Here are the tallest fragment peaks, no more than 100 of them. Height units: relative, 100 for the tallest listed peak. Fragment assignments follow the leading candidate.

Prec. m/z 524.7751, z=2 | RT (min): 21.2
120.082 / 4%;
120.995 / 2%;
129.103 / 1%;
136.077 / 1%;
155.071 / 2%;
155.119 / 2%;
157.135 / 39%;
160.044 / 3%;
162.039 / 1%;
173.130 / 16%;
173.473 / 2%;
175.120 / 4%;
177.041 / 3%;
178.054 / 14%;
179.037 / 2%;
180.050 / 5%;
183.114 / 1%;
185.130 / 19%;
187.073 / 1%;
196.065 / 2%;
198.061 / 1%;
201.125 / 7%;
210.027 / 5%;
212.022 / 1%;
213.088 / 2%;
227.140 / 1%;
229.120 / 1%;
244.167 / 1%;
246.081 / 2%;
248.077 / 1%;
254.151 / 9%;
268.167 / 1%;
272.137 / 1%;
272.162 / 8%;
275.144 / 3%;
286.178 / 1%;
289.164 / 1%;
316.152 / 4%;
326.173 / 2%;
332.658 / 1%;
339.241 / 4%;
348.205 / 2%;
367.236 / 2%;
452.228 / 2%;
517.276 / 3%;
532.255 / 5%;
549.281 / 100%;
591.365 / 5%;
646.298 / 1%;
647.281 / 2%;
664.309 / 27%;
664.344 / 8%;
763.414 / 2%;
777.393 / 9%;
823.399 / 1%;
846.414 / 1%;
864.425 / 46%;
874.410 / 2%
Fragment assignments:
- 175.120: y1
- 289.164: y2
- 452.228: y3
- 549.281: y4
- 275.144: y4²⁺
- 664.309: y5
- 332.658: y5²⁺
- 777.393: y6
- 864.425: y7
- 185.130: b2
- 272.162: b3
- 272.137: y2-NH3
- 532.255: y4-NH3
- 646.298: y5-H2O
- 647.281: y5-NH3
- 846.414: y7-H2O
- 254.151: b3-H2O
- 367.236: b4-H2O
- 157.135: a2
- 244.167: a3
- 173.130: int(LS-CO)
- 183.114: int(LS-H2O)
- 201.125: int(LS)
- 213.088: int(DP)
- 229.120: int(ID)
- 316.152: int(SID)
- 326.173: int(IDP)
- 136.077: imm Y
Top hit: ALSIDPYNR
ID confidence: 0.99
Alternatives: n/a
Formula: C46H73N13O15; Calculated mass: 1047.5349 Da; Precursor mass error: +0.7 ppm; Share of listed intensity explained: 79%; Bond coverage: 7 of 8; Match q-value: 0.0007; Protein's organism: Kuenenia stuttgartiensis; Order not shown by the fragments: A1-L2

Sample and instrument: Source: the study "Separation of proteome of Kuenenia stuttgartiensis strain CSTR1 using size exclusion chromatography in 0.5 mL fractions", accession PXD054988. Origin (species): Candidatus Kuenenia stuttgartensis. Conditions of this sample: run type: fraction series; strain: CSTR1; material: cell extract; extract: size exclusion fraction F4 (0.5 mL); fraction: F4. The proteins underwent trypsin digestion. Spectra were acquired by HCD fragmentation; the instrument was Orbitrap Fusion.